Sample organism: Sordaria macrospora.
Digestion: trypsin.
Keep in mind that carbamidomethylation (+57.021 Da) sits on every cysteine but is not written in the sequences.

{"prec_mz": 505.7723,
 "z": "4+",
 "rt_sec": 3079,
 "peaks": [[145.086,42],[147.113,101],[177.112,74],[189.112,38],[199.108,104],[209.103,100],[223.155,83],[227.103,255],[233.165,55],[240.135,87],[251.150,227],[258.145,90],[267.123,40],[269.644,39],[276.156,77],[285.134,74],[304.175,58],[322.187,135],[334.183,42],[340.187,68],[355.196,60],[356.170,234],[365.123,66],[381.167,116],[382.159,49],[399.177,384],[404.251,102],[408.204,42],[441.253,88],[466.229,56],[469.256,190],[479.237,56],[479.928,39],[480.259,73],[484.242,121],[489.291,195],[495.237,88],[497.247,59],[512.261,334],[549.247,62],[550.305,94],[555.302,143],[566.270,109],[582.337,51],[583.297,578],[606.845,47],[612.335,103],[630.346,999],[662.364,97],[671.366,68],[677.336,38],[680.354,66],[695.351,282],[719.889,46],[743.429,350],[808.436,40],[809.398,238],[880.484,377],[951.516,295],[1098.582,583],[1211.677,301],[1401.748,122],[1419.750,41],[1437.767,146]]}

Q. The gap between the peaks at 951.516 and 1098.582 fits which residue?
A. The difference is 147.066, which corresponds to phenylalanine (F), residue mass 147.068.

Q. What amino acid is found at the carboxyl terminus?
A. Lysine (K).

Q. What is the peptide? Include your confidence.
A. NFHLAPEIFAHLPEKEK
Certainty: 99%

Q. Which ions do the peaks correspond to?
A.
147.11 y(1)+
199.11 internal-PE-CO
209.10 internal-AH
223.16 internal-HL-CO
227.10 internal-PE
251.15 internal-HL
258.15 y(2)-H2O+
276.16 y(2)+
285.13 internal-FH
322.19 internal-HLA
340.19 internal-PEI
355.20 internal-PEK
356.17 internal-FAH
381.17 b(3)-H2O+
399.18 b(3)+
404.25 y(3)+
469.26 internal-FHLA
479.93 y(12)+++
484.24 internal-PEKE
495.24 b(4)-NH3+
512.26 b(4)+
555.30 a(5)+
566.27 b(5)-NH3+
583.30 b(5)+
612.34 y(5)-H2O+
630.35 y(5)+
680.35 b(6)+
695.35 internal-PEIFAH
743.43 y(6)+
809.40 b(7)+
880.48 y(7)+
951.52 y(8)+
1098.58 y(9)+
1211.68 y(10)+
1419.75 y(12)-H2O+
1437.77 y(12)+

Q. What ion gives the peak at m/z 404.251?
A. You are looking at y(3)+ at m/z 404.251, which corresponds to the last 3 residues (KEK), charge 1+.

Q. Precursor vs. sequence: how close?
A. theoretical_mz=505.7717; error=+1.1 ppm.

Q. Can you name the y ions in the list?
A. y1, y2, y3, y5, y6, y7, y8, y9, y10 and y12.